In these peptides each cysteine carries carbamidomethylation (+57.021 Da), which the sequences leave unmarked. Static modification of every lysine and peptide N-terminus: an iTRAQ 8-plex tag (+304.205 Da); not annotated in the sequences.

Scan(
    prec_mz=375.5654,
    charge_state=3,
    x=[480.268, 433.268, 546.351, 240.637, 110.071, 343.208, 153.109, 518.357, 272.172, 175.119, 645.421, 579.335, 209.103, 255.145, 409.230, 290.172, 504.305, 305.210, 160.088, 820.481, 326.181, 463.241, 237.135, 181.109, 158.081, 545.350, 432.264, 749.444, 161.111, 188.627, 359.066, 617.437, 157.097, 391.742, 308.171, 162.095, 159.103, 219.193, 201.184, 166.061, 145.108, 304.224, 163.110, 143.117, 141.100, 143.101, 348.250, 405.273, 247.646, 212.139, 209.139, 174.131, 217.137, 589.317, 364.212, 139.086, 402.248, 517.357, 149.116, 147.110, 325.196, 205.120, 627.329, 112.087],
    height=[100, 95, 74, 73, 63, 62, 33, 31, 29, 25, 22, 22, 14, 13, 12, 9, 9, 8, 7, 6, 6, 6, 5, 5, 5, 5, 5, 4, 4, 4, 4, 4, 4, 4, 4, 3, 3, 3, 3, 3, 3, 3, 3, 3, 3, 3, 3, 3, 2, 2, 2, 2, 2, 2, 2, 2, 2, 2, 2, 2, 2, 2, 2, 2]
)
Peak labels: 110.071 (immonium H) | 112.087 (immonium R-NH3) | 175.119 (y1+) | 181.109 (int(HA-CO)) | 209.103 (int(HA)) | 209.139 (int(VH-CO)) | 237.135 (int(VH)) | 240.637 (y4++) | 255.145 (y2-NH3+) | 272.172 (y2+) | 290.172 (y5++) | 305.210 (intact tag) | 308.171 (int(VHA)) | 325.196 (y3-H2O+) | 326.181 (y3-NH3+) | 343.208 (y3+) | 348.250 (a1+) | 391.742 (b5++) | 405.273 (a2+) | 433.268 (b2+) | 463.241 (y4-NH3+) | 480.268 (y4+) | 518.357 (a3+) | 546.351 (b3+) | 579.335 (y5+) | 645.421 (b4+) | 749.444 (y7+)
Rank 1: AGLVHAPR
Match confidence: secure, 99%
Not ruled out: none close
Mods: only the fixed ones
Elemental formula: C43[13C]7H85N16[15N]O12
Monoisotopic mass: 1123.6769 Da
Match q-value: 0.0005
Source protein: J domain-containing protein (PHATRDRAFT_27039, B7FXR6)
Residues: 465-472
Taxon: Phaeodactylum tricornutum
Residues the ladder does not order: none

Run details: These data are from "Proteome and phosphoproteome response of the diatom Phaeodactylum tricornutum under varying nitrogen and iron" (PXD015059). The sample was obtained from Phaeodactylum tricornutum. Conditions of this sample: material: cells. The protease used was trypsin. MS used: LTQ Orbitrap Velos.